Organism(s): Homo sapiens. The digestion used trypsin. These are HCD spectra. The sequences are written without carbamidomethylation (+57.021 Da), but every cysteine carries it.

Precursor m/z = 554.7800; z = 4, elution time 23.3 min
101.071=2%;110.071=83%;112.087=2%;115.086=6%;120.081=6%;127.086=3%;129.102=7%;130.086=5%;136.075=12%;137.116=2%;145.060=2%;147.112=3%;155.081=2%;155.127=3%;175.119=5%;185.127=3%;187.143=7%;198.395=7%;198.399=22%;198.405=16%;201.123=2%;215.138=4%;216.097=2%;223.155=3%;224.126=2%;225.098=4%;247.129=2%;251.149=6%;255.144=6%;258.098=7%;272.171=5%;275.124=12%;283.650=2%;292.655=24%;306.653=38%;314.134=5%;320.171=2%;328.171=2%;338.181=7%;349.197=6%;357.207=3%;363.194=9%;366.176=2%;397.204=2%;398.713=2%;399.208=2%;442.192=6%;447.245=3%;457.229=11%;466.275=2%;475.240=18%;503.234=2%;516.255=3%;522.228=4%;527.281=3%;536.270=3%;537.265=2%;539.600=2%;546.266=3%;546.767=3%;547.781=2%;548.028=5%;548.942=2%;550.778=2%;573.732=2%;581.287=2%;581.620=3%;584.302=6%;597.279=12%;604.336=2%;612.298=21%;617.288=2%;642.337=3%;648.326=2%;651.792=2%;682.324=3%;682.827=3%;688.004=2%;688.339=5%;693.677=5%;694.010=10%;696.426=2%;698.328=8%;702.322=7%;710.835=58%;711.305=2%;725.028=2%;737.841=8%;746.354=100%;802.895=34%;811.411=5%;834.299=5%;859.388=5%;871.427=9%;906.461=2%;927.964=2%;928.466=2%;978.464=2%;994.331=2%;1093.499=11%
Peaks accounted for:
ion	m/z
immonium H	110.071
immonium R-NH3	112.087
y1	175.119
internal LA	185.127
internal SI	201.123
internal IH-CO	223.155
internal HS	225.098
a2	247.129
internal IH	251.149
y2-NH3	255.144
y2	272.171
b2	275.124
b5^2+	306.653
internal HSI-H2O	320.171
internal GGGR	328.171
internal HSI	338.181
b6^2+	363.194
b7^2+	398.713
a4	447.245
b4-H2O	457.229
b4	475.240
y16^3+	581.287
y16^3+ isotope	581.620
a5	584.302
b5	612.298
y5	642.337
y12^2+	682.324
y12^2+ isotope	682.827
y19^3+	693.677
y19^3+ isotope	694.010
y13-NH3^2+	702.322
y13^2+	710.835
y14-NH3^2+	737.841
y14^2+	746.354
y15^2+	802.895
y7	859.388
y16^2+	871.427
y17^2+	927.964
y17^2+ isotope	928.466
y9	1093.499
Shortlist:
* HHSIHLAGGGRPHGCPLCPR (90%)
PTMs: only the fixed ones
Precursor mass error: +7.1 ppm
Explained intensity: 66%
Backbone bonds with an ion: 13 of 19
Taxon: Homo sapiens
Observed mass: 2215.091 Da
Order not fixed by the main ion series: G9-R11, P12-H13, G14-C15, P16-C18